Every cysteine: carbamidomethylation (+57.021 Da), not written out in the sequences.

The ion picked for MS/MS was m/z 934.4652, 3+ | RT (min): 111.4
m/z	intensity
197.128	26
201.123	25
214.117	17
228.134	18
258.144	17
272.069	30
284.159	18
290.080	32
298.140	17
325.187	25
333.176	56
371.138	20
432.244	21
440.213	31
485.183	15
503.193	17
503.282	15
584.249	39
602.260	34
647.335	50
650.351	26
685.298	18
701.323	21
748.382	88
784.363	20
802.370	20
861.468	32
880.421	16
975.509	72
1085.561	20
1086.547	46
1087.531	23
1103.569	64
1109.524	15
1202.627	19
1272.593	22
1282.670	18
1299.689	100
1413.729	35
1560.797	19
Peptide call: ECVNVTVDPVQFNPVQNLTGSAVGQ(+0.98)K - 98%
Mods: deamidation on Q25
Elemental formula: C120H193N33O42S
Calculated mass: 2800.3702 Da
Error: +1.3 ppm
Explained intensity: 89%
Cleavages seen: 16 of 25
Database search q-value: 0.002
Measured neutral mass: 2800.374 Da
Residues whose order the peaks leave open: E1-C2, V3-N4, T6-V7, D8-Q11, G20-S21, G24-K26
Explained peaks:
1299.689 → y13
748.382 → y8
975.509 → y10
1103.569 → y11
333.176 → y3
647.335 → y7
1086.547 → y11-NH3
584.249 → b5-H2O
1413.729 → y14
602.260 → b5
861.468 → y9
290.080 → b2
440.213 → int. DPVQ
272.069 → b2-H2O
650.351 → y13 2+
197.128 → int. PV
325.187 → int. PVQ
201.123 → int. VT
432.244 → y4
1085.561 → y11-H2O
784.363 → b7-H2O
802.370 → b7
371.138 → b3-H2O
1560.797 → y15
1202.627 → y12
228.134 → int. VQ
1282.670 → y13-NH3
685.298 → b6-H2O
214.117 → int. VN
258.144 → y2-H2O
503.193 → b4
503.282 → y5
485.183 → b4-H2O

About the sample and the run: Conditions of this sample: organism: Homo sapiens; material: dental calculus (archaeological). Proteins were digested with trypsin. Instrument used: Q Exactive Plus. Fragmentation used: HCD.